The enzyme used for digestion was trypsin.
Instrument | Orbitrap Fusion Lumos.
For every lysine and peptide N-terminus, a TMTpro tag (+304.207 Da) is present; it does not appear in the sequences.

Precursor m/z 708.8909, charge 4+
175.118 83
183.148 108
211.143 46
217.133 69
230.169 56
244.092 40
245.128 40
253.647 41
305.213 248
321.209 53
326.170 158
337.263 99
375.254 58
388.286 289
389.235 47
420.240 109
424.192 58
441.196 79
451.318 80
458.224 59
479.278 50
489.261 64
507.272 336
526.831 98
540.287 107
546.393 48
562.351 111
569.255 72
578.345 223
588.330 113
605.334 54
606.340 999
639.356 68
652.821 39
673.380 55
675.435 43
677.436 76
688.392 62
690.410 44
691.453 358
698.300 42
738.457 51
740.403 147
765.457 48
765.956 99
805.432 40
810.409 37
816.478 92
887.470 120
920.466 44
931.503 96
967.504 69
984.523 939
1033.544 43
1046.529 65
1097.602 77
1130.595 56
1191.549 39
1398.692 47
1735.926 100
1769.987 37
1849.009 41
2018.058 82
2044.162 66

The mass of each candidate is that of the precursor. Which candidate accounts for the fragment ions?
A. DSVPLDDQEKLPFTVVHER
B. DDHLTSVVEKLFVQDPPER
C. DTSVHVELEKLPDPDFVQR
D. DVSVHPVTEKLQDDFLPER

The answer is A. Matched b and y ions: 16 for A, 2 for B, 2 for C and 3 for D.

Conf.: firm, 99%
Matched peaks:
- b3, 606.340
- y8, 984.523
- b2, 507.272
- intact tag, 305.213
- a3, 578.345
- PLD internal, 326.170
- y6, 740.403
- y7, 887.470
- b3-18, 588.330
- EK internal, 562.351
- b1, 420.240
- PL-28 internal, 183.148
- y4, 540.287
- b10, 1735.926
- b6, 931.503
- b5, 816.478
- y1, 175.118
- PLDD internal, 441.196
- y9, 1097.602
- PLDDQ internal, 569.255
- y8-17, 967.504
- PF-28 internal, 217.133
- y5, 639.356
- b7, 1046.529
- b2-18, 489.261
- y3-17, 424.192
- a2, 479.278
- y10^2+, 765.457
- KL internal, 546.393
- PL internal, 211.143
- QEK internal, 690.410
- EKL internal, 675.435
- PLDDQE internal, 698.300
- b11, 1849.009
- DQEK internal, 805.432
- DQ internal, 244.092
- PF internal, 245.128
- y12-17, 1769.987